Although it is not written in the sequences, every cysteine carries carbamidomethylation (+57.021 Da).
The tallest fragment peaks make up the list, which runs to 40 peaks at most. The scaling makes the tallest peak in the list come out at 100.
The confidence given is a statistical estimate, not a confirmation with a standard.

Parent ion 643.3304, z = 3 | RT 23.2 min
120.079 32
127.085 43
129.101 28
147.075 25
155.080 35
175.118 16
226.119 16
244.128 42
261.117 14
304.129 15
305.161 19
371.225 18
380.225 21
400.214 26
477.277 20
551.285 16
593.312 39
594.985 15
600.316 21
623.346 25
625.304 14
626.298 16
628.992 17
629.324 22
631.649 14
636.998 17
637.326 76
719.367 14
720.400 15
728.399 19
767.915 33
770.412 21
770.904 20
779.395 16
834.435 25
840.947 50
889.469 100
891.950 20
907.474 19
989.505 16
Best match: KPGGHHRHPPPPPFQNQ (0.90)
Formula: C87H126N30O21
Calculated monoisotopic mass: 1926.9714 Da
Precursor mass error: -1.0 ppm
Intensity explained: 32%
Cleavages seen: 5 of 16
Species: Homo sapiens
Measured neutral mass: 1926.969 Da
Order taken from the database: K1-R7, P11-Q15
Fragment assignments: 889.469 = b8-H2O; 637.326 = prec-H2O^3; 120.079 = imm. F; 834.435 = b15^2; 147.075 = y1; 770.412 = b7; 907.474 = b8; 551.285 = b10^2; 261.117 = y2

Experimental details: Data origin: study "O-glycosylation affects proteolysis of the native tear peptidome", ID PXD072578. This one is from Homo sapiens. Sample details: material: tear fluid; extract: endogenous peptides (10 kDa filtrate). Proteolytic digestion was not part of the sample preparation. Fragmentation: HCD; instrument: Orbitrap Eclipse.